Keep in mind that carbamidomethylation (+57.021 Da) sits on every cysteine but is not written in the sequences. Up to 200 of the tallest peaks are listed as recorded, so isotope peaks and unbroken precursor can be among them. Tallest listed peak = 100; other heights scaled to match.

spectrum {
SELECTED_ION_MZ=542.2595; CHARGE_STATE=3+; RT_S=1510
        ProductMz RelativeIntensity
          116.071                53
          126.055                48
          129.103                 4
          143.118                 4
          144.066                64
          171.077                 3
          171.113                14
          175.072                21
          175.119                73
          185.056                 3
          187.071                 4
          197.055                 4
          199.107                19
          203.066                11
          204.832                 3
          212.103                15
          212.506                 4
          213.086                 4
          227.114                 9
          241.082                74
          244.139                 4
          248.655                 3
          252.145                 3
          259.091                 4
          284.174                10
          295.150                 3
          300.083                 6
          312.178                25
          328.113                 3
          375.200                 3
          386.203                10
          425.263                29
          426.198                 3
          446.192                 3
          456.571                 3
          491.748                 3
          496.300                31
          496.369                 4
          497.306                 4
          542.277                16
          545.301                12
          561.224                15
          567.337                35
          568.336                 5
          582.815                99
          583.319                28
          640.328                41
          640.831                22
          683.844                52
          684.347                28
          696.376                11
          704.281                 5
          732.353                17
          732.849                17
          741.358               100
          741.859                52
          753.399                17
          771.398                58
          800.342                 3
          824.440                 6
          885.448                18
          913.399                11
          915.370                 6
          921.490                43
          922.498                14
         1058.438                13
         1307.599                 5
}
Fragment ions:
mz,ion
175.119,y1+ +R
312.178,y2+ +H
425.263,y3+ +I
496.300,y4+ +A
248.655,y4++
567.337,y5+ +A
284.174,y5++
696.376,y6+ +E
753.399,y7+ +G
824.440,y8+ +A
921.490,y9+ +P
582.815,y11++ +SR
640.328,y12++ +D
683.844,y13++ +S
741.358,y14++ +D
144.066,b1+ +(+42.01)-T
259.091,b2+ +D
704.281,b6+
1058.438,b10+
295.150,y2-NH3+
732.353,y14-H2O++
241.082,b2-H2O+
328.113,b3-H2O+
116.071,a1+
175.072,internal DS-CO
185.056,internal DS-H2O
187.071,internal GE
203.066,internal DS
244.139,internal SR
426.198,internal PAGEA
497.306,y4+ isotope
568.336,y5+ isotope
583.319,y11++ isotope
640.831,y12++ isotope
684.347,y13++ isotope
732.849,y14-H2O++ isotope
741.859,y14++ isotope
922.498,y9+ isotope
Ranked matches:
- (+42.01)-TDSDSRPAGEAAIHR (99%)
Formula: C65H105N23O26
Monoisotopic mass: 1623.7601 Da
Error: -2.1 ppm
Share of listed intensity explained: 77%
Bonds covered: 13 of 14
From protein: FHA domain-containing protein (NMQ05_07060, A0ACD4B9E2)
Position in protein: 2-16
Neutral mass: 1623.757 Da

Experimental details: The sample originates from Microbacterium sp. The sample: strain: Viu2A. Proteolysis: trypsin. MS used: Q Exactive HF.